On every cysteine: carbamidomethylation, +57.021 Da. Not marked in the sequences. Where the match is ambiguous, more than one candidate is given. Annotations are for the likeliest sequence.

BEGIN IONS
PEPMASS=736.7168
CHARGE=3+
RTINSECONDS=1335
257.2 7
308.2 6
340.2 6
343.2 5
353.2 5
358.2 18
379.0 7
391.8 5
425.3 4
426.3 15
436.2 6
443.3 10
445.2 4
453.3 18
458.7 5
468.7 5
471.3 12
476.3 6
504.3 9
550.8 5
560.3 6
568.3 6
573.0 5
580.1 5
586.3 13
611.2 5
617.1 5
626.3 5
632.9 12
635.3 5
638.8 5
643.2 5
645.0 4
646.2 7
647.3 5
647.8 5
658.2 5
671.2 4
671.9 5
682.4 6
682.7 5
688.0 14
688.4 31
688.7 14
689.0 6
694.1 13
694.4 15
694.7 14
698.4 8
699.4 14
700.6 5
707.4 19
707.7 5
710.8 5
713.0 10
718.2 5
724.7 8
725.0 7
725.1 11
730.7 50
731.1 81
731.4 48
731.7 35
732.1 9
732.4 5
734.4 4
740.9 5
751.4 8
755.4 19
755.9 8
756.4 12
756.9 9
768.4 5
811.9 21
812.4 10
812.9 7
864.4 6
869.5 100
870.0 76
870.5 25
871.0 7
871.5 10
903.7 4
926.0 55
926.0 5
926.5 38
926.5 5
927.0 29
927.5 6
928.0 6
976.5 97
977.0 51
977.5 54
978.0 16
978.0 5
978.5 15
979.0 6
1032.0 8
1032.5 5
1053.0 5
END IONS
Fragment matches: 257.2 [b(3)] | 340.2 [b(4)-H2O] | 358.2 [b(4)] | 443.3 [a(5)] | 453.3 [b(5)-H2O] | 471.3 [b(5)] | 504.3 [y(9)++ or y(14)+++] | 586.3 [b(6)] | 632.9 [y(12)++] | 694.4 [y(19)+++] | 698.4 [y(13)++] | 699.4 [b(7)] | 700.6 [b(7) iso1] | 731.1 [p-H2O+++] | 755.4 [y(14)++] | 811.9 [y(15)++] | 869.5 [y(16)++] | 926.0 [y(17)++] | 976.5 [y(18)++]
Hits:
  AGQTLDINMAGEPKPDRPKGL (99%)
Monoisotopic mass: 2207.1369 Da
Error: -3.7 ppm
Share of listed intensity explained: 36%
Bonds covered: 8 of 20
Protein's organism: Homo sapiens

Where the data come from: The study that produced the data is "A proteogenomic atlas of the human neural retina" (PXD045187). The biological source of the sample is Homo sapiens. Conditions of this sample: material: neural retina; clinical group: healthy (no visual impairment). For digestion, chymotrypsin was used. The measurements were made on timsTOF Pro 2. MS2 resolution: low (0.5 m/z tolerance).